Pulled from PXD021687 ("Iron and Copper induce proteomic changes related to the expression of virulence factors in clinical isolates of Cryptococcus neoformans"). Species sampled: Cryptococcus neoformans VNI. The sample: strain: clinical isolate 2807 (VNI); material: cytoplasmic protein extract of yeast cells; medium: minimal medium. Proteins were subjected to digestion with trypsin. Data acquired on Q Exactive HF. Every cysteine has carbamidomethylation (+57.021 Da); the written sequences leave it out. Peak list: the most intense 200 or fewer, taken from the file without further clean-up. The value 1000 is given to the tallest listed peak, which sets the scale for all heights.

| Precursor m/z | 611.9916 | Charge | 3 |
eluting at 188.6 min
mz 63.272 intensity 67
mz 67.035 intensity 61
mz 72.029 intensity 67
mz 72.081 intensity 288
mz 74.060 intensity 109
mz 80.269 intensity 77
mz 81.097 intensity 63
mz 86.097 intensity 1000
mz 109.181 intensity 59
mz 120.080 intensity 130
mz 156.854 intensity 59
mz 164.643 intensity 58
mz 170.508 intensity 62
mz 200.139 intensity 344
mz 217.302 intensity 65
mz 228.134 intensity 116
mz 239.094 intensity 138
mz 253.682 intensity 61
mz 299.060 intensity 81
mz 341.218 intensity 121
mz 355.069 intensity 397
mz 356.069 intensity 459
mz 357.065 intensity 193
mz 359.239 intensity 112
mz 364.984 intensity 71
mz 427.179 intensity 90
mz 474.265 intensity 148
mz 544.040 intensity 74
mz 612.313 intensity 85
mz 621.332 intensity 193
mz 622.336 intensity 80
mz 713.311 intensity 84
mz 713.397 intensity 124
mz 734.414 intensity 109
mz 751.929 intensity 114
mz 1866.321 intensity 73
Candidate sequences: {"NLIDDEVLSTLFDLAR": "highly likely, 90%"}
Modified residues: none
Molecular formula: C81H132N20O28
Calculated mass: 1832.9520 Da
Bonds covered: 6 of 15
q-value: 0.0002
Source protein: Glucose-6-phosphate isomerase (CNAG_03916, J9VJ43)
What each peak is: 72.081 -> V immonium, 74.060 -> T immonium, 86.097 -> L/I immonium, 120.080 -> F immonium, 200.139 -> a2, 228.134 -> b2, 341.218 -> b3, 359.239 -> y3, 474.265 -> y4, 621.332 -> y5, 622.336 -> y5 13C, 734.414 -> y6